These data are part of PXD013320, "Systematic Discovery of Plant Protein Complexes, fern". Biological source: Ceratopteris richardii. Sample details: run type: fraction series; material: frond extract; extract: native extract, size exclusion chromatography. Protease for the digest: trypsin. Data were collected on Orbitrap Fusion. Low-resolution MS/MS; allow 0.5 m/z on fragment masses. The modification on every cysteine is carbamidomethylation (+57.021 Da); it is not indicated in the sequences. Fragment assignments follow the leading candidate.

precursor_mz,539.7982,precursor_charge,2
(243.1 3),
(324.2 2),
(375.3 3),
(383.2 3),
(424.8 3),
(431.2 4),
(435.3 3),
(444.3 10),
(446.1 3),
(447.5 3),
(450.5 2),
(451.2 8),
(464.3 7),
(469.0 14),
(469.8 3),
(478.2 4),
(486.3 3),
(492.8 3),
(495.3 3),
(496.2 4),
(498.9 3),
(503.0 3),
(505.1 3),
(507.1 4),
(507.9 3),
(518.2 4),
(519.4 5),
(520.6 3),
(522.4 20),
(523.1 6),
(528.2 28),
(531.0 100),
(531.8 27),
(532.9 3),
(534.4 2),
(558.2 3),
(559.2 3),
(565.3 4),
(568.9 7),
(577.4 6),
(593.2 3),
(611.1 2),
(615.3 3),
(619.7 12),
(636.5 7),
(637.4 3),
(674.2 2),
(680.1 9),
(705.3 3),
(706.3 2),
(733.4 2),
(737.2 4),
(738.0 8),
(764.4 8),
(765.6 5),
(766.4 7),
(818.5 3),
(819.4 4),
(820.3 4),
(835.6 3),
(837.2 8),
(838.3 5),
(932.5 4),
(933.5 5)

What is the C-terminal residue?
Lysine [K].

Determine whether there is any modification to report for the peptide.
None to report.

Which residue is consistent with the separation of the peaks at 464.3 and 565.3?
Gap: 101.0 | Match: threonine (T) | Residue mass: 101.0

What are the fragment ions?
| m/z | ion |
|---|---|
| 464.3 | y4 |
| 565.3 | y5 |
| 764.4 | y7 |
| 835.6 | y8 |
| 469.0 | y9^2 |
| 615.3 | b7 |
| 932.5 | b10 |
| 496.2 | b6-H2O |
| 531.0 | precursor-H2O^2 |

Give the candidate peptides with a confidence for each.
AATAQATGLFK
Probability correct: 99%

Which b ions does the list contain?
b7 and b10.

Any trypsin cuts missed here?
It has none.

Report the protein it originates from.
acetyl-CoA C-acetyltransferase (KP509_09G040700, A0A8T2TZR1), residues 236 to 246.